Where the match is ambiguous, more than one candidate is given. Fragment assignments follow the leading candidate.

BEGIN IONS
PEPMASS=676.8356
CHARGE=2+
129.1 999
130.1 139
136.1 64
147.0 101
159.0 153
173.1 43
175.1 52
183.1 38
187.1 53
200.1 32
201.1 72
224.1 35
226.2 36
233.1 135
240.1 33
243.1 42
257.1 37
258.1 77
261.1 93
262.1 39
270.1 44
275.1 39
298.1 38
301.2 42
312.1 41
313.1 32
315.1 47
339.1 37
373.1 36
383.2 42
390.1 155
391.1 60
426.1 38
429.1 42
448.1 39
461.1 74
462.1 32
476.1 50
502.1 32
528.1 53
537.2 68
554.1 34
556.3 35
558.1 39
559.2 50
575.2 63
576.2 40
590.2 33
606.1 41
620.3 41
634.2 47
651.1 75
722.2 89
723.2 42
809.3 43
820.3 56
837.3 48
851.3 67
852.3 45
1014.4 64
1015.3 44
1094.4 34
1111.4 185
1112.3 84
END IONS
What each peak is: 129.1 = y1-18, 1111.4 = y8, 390.1 = b6(2+), 159.0 = immonium W, 147.0 = y1, 722.2 = y5, 1112.3 = y8 M+1, 258.1 = y2-17, 461.1 = y3, 851.3 = y6, 1014.4 = y7, 575.2 = y4, 852.3 = y6 M+1, 1015.3 = y7 M+1, 723.2 = y5 M+1, 558.1 = y4-17, 275.1 = y2, 426.1 = y6(2+), 339.1 = b3, 257.1 = y2-18, 224.1 = b2-18, 1094.4 = y8-17, 502.1 = b4
Shortlist:
- [+42.0106]-AKPYEFNWQK, probability 0.80
- AK[+42.0106]PYEFNWQK, probability 0.15
Protein match: 1-phosphatidylinositol 4,5-bisphosphate phosphodiesterase beta-4 (Plcb4, Q9QW07)
Location: 2-11
Precursor neutral mass: 1351.657 Da

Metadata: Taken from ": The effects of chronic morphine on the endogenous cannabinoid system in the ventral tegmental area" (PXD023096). Origin (species): Rattus norvegicus. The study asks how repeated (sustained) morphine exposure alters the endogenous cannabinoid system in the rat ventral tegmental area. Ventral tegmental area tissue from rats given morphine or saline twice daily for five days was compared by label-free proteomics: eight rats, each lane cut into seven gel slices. Recorded for this sample: strain: Sprague Dawley; material: ventral tegmental area tissue; extract: RIPA lysate, SDS-PAGE in-gel trypsin digest. Acquired on Orbitrap Fusion Lumos. Fragments were measured at unit resolution, so match them within 0.5 m/z.